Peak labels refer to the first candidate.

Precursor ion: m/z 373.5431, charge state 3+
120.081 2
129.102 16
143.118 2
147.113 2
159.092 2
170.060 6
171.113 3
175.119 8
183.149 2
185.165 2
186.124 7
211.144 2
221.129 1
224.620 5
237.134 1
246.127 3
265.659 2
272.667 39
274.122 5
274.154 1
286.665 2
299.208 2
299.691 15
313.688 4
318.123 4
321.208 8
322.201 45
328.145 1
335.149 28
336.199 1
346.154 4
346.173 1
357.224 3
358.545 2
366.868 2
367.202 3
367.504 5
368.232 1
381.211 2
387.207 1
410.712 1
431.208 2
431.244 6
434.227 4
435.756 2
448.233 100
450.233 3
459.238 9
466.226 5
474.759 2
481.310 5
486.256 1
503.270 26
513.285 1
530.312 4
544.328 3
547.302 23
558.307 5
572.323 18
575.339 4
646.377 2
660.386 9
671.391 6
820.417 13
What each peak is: 448.233 = y3; 335.149 = y2; 503.270 = y8^2+; 547.302 = y4; 572.323 = b5; 820.417 = y6; 459.238 = b4; 660.386 = y5; 175.119 = y1; 186.124 = internal-GK; 431.244 = a4; 671.391 = b6; 274.122 = internal-C[+57.0215]L; 224.620 = y3^2+; 318.123 = y2-NH3; 346.154 = internal-GKC[+57.0215]; 171.113 = b2; 544.328 = a5; 246.127 = internal-C[+57.0215]L-CO; 474.759 = y7^2+; 143.118 = a2; 431.208 = y3-NH3; 286.665 = b5^2+; 299.208 = b3; 336.199 = b6^2+; 410.712 = y6^2+; 274.154 = y4^2+
Putative IDs:
#1 LGKC[+57.0215]LVIC[+57.0215]R (confidence 0.99)
Modifications: carbamidomethylation on C4 and carbamidomethylation on C8 | Monoisotopic mass: 1117.6100 Da | Intensity explained: 59% | Backbone bonds with an ion: 8 of 8 | Observed mass: 1117.607 Da | Residues whose order the peaks leave open: none

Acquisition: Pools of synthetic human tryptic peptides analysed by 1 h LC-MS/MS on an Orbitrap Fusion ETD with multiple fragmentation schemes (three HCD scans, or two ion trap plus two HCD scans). Recorded for this sample: run type: standard. The fragmentation method was HCD. The peptides are synthetic standards.